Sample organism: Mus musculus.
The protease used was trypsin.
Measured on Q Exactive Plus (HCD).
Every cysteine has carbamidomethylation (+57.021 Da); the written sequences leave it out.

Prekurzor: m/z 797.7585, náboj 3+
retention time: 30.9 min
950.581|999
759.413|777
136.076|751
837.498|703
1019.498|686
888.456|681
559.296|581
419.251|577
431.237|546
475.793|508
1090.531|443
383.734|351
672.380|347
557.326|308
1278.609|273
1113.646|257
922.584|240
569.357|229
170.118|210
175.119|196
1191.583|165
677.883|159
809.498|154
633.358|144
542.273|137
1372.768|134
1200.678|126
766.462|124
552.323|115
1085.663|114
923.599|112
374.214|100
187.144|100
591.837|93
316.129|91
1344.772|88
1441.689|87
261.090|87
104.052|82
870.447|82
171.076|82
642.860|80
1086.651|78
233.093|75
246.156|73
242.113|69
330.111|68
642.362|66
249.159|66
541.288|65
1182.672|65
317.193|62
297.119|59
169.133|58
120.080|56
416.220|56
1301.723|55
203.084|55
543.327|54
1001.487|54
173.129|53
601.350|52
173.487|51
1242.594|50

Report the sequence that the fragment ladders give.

From precursor m/z 797.7585 and charge 3+, the neutral mass comes to 2390.254 Da.

y series, read from the C-terminus, beginning at water plus a proton (19.018):
y1 175.119: +156.101 = R
y2 246.156: +71.037 = A
y3 317.193: +71.037 = A
y4 374.214: +57.021 = G
y5 431.237: +57.023 = G
y6 559.296: +128.059 = Q
y7 672.380: +113.084 = L/I
y8 759.413: +87.033 = S
y9 888.456: +129.043 = E
y10 1019.498: +131.042 = M
y11 1090.531: +71.033 = A
y12 1191.583: +101.052 = T
y13 1278.609: +87.026 = S
y14 1441.689: +163.080 = Y
MH+ - last y ion: 949.57 = a stretch that the mass alone does not identify

b series read N-terminus first; origin at a proton (1.007):
b 552.323: +551.316 = a stretch that the mass alone does not identify
b 766.462: +214.139 = maybe L/I + T; order not shown
b 837.498: +71.036 = A
b 950.581: +113.083 = L/I
b 1113.646: +163.065 = Y
b 1200.678: +87.032 = S
b 1301.723: +101.045 = T
b 1372.768: +71.045 = A

So far the sequence reads [551.316][214.139]ALYSTAMESLQGGAAR, with masses in place of the unread parts. Read L as L or I.

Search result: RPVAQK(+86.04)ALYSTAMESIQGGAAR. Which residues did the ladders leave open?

551.316 Da is RPVAQ, whose residues add up to 551.318.
214.139 Da is K(+86.04), whose residues add up to 214.132.
Total: 2390.238 Da calculated, 2390.254 Da from the precursor.

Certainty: 90%
Peaks accounted for: imm. M 104.052 | imm. Y 136.076 | y1 175.119 | internal AM 203.084 | y2 246.156 | internal ME 261.090 | y3 317.193 | y4 374.214 | b6(2+) 383.734 | b7(2+) 419.251 | y5 431.237 | b8(2+) 475.793 | y6-17 542.273 | b5 552.323 | b9(2+) 557.326 | y6 559.296 | b10-18(2+) 591.837 | b11-18(2+) 642.362 | b11-18(2+) 13C 642.860 | y7 672.380 | b12-18(2+) 677.883 | y8 759.413 | b6 766.462 | a7 809.498 | b7 837.498 | y9-18 870.447 | y9 888.456 | a8 922.584 | b8 950.581 | y10-18 1001.487 | y10 1019.498 | y11 1090.531 | b9 1113.646 | b10-18 1182.672 | y12 1191.583 | b10 1200.678 | y13 1278.609 | b11 1301.723 | a12 1344.772 | b12 1372.768 | y14 1441.689